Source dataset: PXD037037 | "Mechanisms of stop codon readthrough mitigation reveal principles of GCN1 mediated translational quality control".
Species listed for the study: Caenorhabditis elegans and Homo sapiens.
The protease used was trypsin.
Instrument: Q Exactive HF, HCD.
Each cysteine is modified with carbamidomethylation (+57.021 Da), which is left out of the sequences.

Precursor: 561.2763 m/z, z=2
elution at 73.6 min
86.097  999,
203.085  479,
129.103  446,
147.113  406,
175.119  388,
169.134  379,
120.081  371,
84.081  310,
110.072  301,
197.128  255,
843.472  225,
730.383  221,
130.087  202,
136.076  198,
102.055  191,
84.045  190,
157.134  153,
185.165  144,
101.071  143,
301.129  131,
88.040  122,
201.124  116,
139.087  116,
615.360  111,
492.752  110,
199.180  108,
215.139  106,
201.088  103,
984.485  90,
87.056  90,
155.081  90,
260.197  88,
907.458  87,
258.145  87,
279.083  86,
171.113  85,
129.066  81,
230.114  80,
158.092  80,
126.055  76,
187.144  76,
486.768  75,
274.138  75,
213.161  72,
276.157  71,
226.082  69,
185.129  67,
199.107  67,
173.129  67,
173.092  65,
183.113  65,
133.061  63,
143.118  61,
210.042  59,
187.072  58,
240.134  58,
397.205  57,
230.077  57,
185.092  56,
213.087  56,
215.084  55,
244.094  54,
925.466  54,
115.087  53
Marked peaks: 86.097: imm(L/I), 87.056: imm(N), 88.040: imm(D), 158.092: y1-NH3, 175.119: y1, 215.084: b2-CH4SO, 279.083: b2, 615.360: y5, 730.383: y6, 843.472: y7
Possible sequences: {"M(+15.99)MLDNNLVR": "70%", "MM(+15.99)LDNNLVR": "25%"}
The fragments leave the site open.
Source protein: Calcium-transporting ATPase (mca-3, O76832); Position in protein: 407-415; Taxon: Caenorhabditis elegans; Observed mass: 1120.538 Da